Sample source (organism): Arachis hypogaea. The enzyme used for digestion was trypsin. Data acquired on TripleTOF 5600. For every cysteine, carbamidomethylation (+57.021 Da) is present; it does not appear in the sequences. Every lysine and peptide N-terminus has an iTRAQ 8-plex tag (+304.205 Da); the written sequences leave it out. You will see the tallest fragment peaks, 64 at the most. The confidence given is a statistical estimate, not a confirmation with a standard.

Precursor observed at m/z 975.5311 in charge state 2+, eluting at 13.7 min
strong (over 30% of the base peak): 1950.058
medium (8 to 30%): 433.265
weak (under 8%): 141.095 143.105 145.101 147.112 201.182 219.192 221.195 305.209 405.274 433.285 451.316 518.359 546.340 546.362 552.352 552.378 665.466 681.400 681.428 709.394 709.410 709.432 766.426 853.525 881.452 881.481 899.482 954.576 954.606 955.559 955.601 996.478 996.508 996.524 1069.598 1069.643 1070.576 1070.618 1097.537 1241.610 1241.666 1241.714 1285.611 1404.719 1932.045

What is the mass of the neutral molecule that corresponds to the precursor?
Using (m/z − 1.00728) × 2, the mass is 1949.048 Da.

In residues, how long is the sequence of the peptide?
Residues: 12.

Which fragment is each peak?
| m/z | ion |
|---|---|
| 451.316 | y1 +K |
| 853.525 | y5 |
| 954.576 | y6 +T |
| 1069.598 | y7 +N[+0.9840] |
| 1241.666 | y9 +GD |
| 1404.719 | y10 +Y |
| 433.265 | b1 +Q |
| 546.362 | b2 +L |
| 709.410 | b3 +Y |
| 766.426 | b4 +G |
| 881.481 | b5 +D |
| 996.508 | b6 +N[+0.9840] |
| 1097.537 | b7 +T |
| 1285.611 | b9 +ST |
| 405.274 | a1 |
| 518.359 | a2 |
| 681.428 | a3 |
| 1950.058 | p |
| 305.209 | intact tag |

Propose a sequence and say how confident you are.
#1 QLYGDN[+0.9840]TSTITK [0.99]

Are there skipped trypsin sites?
Missed cleavages: none.

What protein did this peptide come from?
Lipoxygenase (Ahy_B09g095845, A0A444XH89), residues 401 to 412 (shared; other genes: 2).

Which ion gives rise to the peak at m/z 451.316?
mz=451.316; ion=y1; description=the last residue (K), charge 1+

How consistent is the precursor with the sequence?
Against the calculated m/z of 975.5356, the error is -4.6 ppm.